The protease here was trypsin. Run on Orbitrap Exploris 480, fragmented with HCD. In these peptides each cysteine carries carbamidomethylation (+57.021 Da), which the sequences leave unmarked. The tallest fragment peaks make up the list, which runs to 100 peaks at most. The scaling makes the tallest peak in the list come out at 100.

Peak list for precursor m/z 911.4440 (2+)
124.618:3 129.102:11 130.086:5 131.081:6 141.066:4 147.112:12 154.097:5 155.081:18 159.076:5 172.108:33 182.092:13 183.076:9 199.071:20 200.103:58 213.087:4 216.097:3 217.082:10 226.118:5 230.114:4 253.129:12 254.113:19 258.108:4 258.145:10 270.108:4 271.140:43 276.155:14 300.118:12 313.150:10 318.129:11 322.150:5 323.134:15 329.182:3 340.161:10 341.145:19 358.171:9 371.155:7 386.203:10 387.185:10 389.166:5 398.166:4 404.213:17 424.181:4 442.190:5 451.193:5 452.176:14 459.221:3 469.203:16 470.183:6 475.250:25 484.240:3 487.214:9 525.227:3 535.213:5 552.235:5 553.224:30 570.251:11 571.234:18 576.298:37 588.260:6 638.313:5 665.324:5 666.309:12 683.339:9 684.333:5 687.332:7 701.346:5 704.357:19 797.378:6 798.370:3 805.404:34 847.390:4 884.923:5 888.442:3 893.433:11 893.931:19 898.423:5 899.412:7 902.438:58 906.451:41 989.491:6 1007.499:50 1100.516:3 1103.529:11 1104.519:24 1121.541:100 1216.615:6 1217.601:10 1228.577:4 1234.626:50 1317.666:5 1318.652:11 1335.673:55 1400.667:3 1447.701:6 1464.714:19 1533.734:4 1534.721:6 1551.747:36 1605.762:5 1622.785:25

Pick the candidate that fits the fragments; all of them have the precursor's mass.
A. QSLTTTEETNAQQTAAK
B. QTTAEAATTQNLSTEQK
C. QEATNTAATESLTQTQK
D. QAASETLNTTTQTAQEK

D; QAASETLNTTTQTAQEK.

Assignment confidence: 99%
Labelled peaks: y1 at 147.112, y2 at 276.155, y3 at 404.213, y4 at 475.250, y5 at 576.298, y6 at 704.357, y7 at 805.404, y8 at 906.451, y9 at 1007.499, y10 at 1121.541, y11 at 1234.626, y12 at 1335.673, y13 at 1464.714, y14 at 1551.747, y15 at 1622.785, b2 at 200.103, b3 at 271.140, b4 at 358.171, b5 at 487.214, b6 at 588.260, b7 at 701.346, y1-18 at 129.102, y1-17 at 130.086, y2-18 at 258.145, y3-18 at 386.203, y3-17 at 387.185, y6-17 at 687.332, y8-18 at 888.442, y9-18 at 989.491, y10-18 at 1103.529, y10-17 at 1104.519, y11-18 at 1216.615, y11-17 at 1217.601, y12-18 at 1317.666, y12-17 at 1318.652, y13-17 at 1447.701, y14-18 at 1533.734, y14-17 at 1534.721, y15-17 at 1605.762, b2-18 at 182.092, b2-17 at 183.076, b3-18 at 253.129, b3-17 at 254.113, b4-18 at 340.161, b4-17 at 341.145, b5-18 at 469.203, b5-17 at 470.183, b6-18 at 570.251, b6-17 at 571.234, b7-18 at 683.339, b8-18 at 797.378, b9-18 at 898.423, b9-17 at 899.412, b11-18 at 1100.516, b12-18 at 1228.577, b14-18 at 1400.667, a2 at 172.108, a5 at 459.221, prec-18^2 at 902.438, int. AS-28 at 131.081, int. AS-18 at 141.066, int. AS at 159.076, int. SE-18 at 199.071, int. NT at 216.097, int. SE at 217.082, int. TQ at 230.114, int. QE at 258.108, int. SET-18 at 300.118, int. SET at 318.129, int. TLN at 329.182, int. ASET at 389.166